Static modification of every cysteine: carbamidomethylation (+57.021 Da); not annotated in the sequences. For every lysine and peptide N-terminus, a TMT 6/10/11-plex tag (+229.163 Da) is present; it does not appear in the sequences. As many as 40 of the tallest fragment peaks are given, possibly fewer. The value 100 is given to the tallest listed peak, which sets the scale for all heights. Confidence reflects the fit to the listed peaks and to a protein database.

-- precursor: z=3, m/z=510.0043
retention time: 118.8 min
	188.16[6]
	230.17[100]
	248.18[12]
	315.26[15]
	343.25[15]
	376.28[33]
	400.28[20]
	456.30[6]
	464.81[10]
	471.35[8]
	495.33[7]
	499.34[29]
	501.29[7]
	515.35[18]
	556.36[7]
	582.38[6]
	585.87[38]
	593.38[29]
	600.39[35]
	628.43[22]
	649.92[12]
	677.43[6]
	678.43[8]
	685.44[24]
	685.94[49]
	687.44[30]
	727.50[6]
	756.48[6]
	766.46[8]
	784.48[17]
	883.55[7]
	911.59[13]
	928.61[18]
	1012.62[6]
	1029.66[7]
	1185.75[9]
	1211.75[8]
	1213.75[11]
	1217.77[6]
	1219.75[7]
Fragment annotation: 376.28 y1, 928.61 y6, 464.81 y6 2+, 1029.66 y7, 1185.75 y9, 593.38 y9 2+, 343.25 b1, 400.28 b2, 499.34 b3, 600.39 b4, 784.48 b6, 883.55 b7, 515.35 y2-NH3, 628.43 y3-NH3, 727.50 y4-NH3, 911.59 y6-NH3, 456.30 y6-NH3 2+, 582.38 b4-H2O, 766.46 b6-H2O, 315.26 a1, 471.35 a3, 756.48 a6, 230.17 whole tag
Peptide: LGVTPSVIRK
Confidence in the match: very high, 99%
Molecular formula: C64[13C]8H128N16[15N]2O17 | Theoretical neutral mass: 1526.9914 Da | Bonds covered: 7 of 9 | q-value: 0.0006 | Protein match: Tripeptidyl-peptidase 1 (TPP1, O14773) | Position in protein: 198-207 | Neutral mass: 1526.991 Da | Residues whose order the peaks leave open: P5-S6, I8-R9

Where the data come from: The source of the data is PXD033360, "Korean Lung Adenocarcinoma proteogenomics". The sample material stems from Homo sapiens. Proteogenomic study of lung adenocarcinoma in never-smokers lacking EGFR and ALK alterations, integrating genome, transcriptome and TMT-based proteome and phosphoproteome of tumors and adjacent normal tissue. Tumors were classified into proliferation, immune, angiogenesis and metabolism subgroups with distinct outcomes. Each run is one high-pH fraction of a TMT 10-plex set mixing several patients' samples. The proteins underwent trypsin digestion. Spectra were acquired by HCD fragmentation; the instrument was Q Exactive.